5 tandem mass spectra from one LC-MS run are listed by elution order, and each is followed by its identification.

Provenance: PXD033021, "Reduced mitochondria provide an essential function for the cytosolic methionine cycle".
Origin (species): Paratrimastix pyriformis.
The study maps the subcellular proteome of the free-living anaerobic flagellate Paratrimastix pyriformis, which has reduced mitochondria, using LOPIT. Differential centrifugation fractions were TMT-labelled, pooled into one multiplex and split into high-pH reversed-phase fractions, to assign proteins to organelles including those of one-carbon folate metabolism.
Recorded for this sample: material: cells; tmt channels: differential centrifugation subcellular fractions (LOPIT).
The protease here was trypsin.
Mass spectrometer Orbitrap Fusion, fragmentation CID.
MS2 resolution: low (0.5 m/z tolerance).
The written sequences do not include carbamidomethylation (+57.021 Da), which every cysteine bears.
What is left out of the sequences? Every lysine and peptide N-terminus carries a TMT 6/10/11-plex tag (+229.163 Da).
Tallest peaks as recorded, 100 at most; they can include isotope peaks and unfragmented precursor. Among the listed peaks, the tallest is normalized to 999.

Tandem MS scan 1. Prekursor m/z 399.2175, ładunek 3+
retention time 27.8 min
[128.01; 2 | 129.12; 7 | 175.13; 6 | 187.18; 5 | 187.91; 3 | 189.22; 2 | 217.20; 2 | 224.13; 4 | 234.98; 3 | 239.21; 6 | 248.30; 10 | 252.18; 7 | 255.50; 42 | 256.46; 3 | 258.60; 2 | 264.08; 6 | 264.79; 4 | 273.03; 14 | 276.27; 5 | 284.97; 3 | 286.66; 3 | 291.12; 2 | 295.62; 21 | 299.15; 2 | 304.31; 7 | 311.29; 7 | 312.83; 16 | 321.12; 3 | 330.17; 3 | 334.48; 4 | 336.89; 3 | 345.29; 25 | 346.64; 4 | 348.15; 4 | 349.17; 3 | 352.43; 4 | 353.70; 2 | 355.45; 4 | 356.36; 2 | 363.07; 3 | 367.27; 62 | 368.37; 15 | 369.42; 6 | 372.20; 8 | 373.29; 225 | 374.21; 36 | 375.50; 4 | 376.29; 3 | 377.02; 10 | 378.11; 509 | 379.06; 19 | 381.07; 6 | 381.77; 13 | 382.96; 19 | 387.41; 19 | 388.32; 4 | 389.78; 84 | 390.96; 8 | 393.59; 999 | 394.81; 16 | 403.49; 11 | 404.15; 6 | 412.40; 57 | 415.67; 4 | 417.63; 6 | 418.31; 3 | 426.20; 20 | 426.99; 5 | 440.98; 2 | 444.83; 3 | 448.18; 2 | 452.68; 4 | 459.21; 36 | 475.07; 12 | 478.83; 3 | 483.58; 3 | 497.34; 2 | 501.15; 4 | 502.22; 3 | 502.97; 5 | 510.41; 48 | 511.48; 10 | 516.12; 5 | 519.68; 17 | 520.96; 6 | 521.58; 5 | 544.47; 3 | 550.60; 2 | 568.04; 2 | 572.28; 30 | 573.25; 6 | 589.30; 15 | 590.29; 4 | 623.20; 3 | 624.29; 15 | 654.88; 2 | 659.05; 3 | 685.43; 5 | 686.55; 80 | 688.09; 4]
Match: DNINHPTR
Estimated confidence: 99%
Fragment ions:
- 373.29: y3
- 510.41: y4
- 426.20: y7^2
- 345.29: b1
- 459.21: b2
- 572.28: b3
- 686.55: b4
- 412.40: b5^2
- 393.59: prec-H2O^3
- 374.21: y3 M+1
- 511.48: y4 M+1
- 573.25: b3 M+1

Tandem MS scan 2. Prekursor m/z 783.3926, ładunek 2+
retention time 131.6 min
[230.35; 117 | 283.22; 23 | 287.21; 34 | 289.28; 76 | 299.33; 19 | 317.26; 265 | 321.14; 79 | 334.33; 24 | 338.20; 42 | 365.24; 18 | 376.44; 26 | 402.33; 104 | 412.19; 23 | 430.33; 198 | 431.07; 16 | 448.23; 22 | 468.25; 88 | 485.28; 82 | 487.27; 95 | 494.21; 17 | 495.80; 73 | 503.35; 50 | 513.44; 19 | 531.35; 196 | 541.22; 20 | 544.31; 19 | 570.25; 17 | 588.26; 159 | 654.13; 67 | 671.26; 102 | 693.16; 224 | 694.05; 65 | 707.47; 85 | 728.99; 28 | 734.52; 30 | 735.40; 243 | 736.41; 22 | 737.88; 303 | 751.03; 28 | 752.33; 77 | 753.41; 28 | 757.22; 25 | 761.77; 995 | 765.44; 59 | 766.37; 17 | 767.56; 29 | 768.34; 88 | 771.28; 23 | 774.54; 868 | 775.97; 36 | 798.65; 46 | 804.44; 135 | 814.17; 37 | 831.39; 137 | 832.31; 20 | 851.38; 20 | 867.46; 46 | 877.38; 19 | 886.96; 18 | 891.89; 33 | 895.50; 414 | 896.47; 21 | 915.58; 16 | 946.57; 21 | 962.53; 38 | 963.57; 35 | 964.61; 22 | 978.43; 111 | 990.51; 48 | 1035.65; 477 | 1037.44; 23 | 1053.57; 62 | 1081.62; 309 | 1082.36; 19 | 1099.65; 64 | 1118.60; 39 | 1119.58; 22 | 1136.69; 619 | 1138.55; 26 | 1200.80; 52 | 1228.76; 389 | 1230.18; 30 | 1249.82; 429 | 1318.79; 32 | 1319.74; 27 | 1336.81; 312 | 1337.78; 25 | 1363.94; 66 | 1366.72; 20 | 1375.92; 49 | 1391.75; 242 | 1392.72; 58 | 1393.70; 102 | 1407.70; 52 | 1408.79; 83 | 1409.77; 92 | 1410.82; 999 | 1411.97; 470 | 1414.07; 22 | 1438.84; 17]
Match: SLTGFCWFYR
Estimated confidence: 99%
Fragment ions:
- 338.20: y2
- 485.28: y3
- 671.26: y4
- 831.39: y5
- 978.43: y6
- 1035.65: y7
- 1136.69: y8
- 1249.82: y9
- 317.26: b1
- 430.33: b2
- 531.35: b3
- 588.26: b4
- 735.40: b5
- 895.50: b6
- 1081.62: b7
- 1228.76: b8
- 1391.75: b9
- 321.14: y2-NH3
- 468.25: y3-NH3
- 1118.60: y8-H2O
- 289.28: a1
- 402.33: a2
- 503.35: a3
- 707.47: a5
- 867.46: a6
- 1053.57: a7
- 774.54: prec-H2O^2
- 736.41: b5 M+1
- 832.31: y5 M+1
- 896.47: b6 M+1
- 1392.72: b9 M+1

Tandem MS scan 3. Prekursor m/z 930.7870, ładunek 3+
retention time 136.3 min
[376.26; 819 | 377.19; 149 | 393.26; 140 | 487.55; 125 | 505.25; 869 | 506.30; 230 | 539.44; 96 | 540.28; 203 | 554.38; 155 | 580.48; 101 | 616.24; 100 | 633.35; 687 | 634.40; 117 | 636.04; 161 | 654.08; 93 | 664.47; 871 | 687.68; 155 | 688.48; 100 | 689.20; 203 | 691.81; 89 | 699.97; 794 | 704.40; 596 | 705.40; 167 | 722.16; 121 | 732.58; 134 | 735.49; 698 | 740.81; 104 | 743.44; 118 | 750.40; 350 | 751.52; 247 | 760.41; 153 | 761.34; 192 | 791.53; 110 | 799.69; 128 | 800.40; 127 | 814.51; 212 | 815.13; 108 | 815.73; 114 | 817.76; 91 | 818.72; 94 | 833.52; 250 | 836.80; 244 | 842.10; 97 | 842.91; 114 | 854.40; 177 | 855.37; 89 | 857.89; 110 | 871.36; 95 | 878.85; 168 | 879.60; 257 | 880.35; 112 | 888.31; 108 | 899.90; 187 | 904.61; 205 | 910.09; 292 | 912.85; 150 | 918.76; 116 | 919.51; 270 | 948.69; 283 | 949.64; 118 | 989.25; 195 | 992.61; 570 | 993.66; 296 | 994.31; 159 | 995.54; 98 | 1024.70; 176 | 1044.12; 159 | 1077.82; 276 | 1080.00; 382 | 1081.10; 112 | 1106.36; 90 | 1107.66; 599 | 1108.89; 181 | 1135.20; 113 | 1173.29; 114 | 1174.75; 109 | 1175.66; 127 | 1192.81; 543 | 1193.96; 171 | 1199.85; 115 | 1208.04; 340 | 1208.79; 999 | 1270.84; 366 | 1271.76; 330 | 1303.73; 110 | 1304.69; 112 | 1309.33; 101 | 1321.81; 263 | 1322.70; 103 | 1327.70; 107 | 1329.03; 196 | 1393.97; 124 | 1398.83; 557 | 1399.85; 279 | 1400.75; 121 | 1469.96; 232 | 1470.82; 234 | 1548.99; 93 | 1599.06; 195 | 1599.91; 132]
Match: YFPIEIDYGAAEDEDEAQEK
Estimated confidence: 99%
Fragment ions:
- 376.26: y1
- 505.25: y2
- 633.35: y3
- 704.40: y4
- 833.52: y5
- 948.69: y6
- 1192.81: y8
- 1321.81: y9
- 899.90: y14^2
- 1199.85: y19^2
- 393.26: b1
- 540.28: b2
- 750.40: b4
- 879.60: b5
- 992.61: b6
- 1107.66: b7
- 1270.84: b8
- 1327.70: b9
- 664.47: b9^2
- 1398.83: b10
- 699.97: b10^2
- 1469.96: b11
- 735.49: b11^2
- 1599.06: b12
- 1044.12: b16^2
- 1208.04: b19^2
- 1175.66: y8-NH3
- 1304.69: y9-NH3
- 732.58: y11^2 or b4-H2O
- 1077.82: y17^2 or y7
- 377.19: y1 M+1
- 506.30: y2 M+1
- 634.40: y3 M+1
- 705.40: y4 M+1
- 949.64: y6 M+1
- 993.66: b6 M+1
- 1193.96: y8 M+1
- 1271.76: b8 M+1
- 1322.70: y9 M+1
- 1399.85: b10 M+1
- 1470.82: b11 M+1
- 1599.91: b12 M+1

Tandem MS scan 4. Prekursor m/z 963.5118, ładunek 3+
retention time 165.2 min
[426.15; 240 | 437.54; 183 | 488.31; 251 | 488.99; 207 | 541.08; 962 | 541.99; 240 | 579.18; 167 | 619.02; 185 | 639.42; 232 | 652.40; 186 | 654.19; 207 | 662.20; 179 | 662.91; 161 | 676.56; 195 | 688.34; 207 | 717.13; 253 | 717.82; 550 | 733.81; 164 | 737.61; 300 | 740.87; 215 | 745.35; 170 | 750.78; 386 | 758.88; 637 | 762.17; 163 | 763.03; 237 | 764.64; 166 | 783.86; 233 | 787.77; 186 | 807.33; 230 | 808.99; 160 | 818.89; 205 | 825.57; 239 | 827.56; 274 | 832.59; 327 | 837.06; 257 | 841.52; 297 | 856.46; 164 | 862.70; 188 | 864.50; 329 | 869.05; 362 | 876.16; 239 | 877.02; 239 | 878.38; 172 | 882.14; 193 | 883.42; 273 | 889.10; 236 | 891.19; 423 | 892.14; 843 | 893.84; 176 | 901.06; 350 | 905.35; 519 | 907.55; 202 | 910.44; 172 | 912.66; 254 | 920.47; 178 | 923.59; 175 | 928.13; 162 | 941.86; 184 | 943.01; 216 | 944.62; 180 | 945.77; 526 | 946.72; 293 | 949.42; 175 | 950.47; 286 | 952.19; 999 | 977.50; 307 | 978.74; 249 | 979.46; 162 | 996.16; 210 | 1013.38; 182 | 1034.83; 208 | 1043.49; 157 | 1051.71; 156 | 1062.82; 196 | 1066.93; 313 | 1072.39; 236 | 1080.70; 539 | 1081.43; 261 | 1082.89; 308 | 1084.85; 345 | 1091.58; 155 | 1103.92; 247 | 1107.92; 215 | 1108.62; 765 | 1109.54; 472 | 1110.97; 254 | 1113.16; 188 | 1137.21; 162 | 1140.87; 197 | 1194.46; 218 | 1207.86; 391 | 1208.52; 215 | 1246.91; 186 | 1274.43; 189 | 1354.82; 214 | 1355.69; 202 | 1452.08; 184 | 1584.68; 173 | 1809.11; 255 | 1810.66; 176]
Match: ALLTLHSDPQQTFVMLFNDALER
Estimated confidence: 90%
Fragment ions:
- 488.31: y4
- 864.50: y7
- 977.50: y8
- 1108.62: y9
- 1207.86: y10
- 1354.82: y11
- 856.46: y14^2
- 905.35: y15^2
- 1080.70: b8
- 541.08: b8^2
- 717.82: b11^2
- 841.52: b13^2
- 891.19: b14^2
- 1013.38: b16^2
- 1091.58: y9-NH3
- 832.59: b13-H2O^2
- 882.14: b14-H2O^2
- 1109.54: y9 M+1
- 1355.69: y11 M+1

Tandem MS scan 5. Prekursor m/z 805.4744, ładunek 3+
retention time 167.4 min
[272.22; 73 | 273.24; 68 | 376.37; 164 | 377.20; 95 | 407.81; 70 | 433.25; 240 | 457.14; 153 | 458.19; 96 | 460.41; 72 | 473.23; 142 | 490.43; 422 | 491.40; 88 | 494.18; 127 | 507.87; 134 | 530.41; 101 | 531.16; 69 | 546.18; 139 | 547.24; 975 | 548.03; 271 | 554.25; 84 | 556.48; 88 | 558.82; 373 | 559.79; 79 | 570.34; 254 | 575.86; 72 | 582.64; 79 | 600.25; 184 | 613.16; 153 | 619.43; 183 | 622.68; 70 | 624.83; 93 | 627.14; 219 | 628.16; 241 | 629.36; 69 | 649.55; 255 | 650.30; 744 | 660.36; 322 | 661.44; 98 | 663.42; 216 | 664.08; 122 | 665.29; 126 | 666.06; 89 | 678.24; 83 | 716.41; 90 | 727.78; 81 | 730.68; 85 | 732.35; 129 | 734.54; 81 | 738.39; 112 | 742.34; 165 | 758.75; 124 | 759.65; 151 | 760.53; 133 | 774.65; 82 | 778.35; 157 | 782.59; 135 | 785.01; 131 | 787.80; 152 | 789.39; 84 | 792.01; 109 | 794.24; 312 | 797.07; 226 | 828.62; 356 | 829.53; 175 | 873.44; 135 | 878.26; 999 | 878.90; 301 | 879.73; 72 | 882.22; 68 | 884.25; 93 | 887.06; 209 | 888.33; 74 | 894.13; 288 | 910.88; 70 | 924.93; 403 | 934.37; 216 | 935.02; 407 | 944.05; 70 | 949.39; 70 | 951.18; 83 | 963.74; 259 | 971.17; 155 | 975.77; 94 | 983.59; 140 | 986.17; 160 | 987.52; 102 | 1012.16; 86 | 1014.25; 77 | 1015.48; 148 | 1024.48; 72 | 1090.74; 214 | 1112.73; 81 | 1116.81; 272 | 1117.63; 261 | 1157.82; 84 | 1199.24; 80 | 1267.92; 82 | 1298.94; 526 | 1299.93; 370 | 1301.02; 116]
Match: LLNDESIANVPFLVLGNK
Estimated confidence: 99%
Fragment ions:
- 376.37: y1
- 490.43: y2
- 547.24: y3
- 660.36: y4
- 759.65: y5
- 1116.81: y8
- 558.82: y8^2
- 570.34: b3
- 407.81: b5^2
- 1298.94: b10
- 650.30: b10^2
- 828.62: b13^2
- 878.26: b14^2
- 935.02: b15^2
- 491.40: y2 M+1
- 661.44: y4 M+1
- 1299.93: b10 M+1